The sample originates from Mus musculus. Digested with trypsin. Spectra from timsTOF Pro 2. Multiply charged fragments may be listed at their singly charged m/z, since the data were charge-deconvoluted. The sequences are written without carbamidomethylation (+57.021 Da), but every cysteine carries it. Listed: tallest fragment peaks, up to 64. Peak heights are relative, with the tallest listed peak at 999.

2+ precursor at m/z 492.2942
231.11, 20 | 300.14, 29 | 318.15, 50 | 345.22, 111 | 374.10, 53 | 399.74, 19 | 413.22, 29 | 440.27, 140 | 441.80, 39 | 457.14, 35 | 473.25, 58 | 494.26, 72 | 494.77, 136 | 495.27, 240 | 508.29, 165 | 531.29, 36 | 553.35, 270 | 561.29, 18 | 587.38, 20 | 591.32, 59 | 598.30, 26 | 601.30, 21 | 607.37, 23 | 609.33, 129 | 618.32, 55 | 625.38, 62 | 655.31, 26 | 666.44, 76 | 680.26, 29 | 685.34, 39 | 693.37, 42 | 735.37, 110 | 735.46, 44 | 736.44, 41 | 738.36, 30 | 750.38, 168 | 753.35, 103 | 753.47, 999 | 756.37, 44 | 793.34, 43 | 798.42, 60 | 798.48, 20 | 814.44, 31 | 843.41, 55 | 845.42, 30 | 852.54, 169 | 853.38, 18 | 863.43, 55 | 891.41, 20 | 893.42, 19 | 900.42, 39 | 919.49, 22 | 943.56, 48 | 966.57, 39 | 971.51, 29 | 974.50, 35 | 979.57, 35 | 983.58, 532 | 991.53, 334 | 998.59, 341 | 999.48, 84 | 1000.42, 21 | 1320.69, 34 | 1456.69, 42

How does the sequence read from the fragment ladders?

Precursor at m/z 492.2942 and 2+, hence neutral mass 982.574 Da.

The y series goes from the C-terminus, and its starting value is water plus a proton (19.018):
y 440.27: +421.25 = a gap, not read here
y 553.35: +113.08 = L/I
y 666.44: +113.09 = L/I
y 753.47: +87.03 = S
y 852.54: +99.07 = V
Gap from the last y ion to MH+: 131.04 = M

The b series is read from the N-terminus and starts from a proton (1.007):
b2 231.11: +230.10 = a gap that may be E + T, or M + V (this step gives no order)
b3 318.15: +87.04 = S

Partial sequence: MVSLL[421.25]. Leu and Ile weigh the same, so both are written L.

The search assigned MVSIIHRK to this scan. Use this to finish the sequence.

421.25 = HRK (calculated 421.255)
Whole peptide: calculated 982.575 Da, measured 982.574.

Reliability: very high
Fragment annotation: 231.11 b2 | 300.14 b3-H2O | 318.15 b3 | 413.22 b4-H2O | 440.27 y3 | 553.35 y4 | 666.44 y5 | 735.46 y6-H2O | 736.44 y6-NH3 | 753.47 y6 | 852.54 y7 | 983.58 parent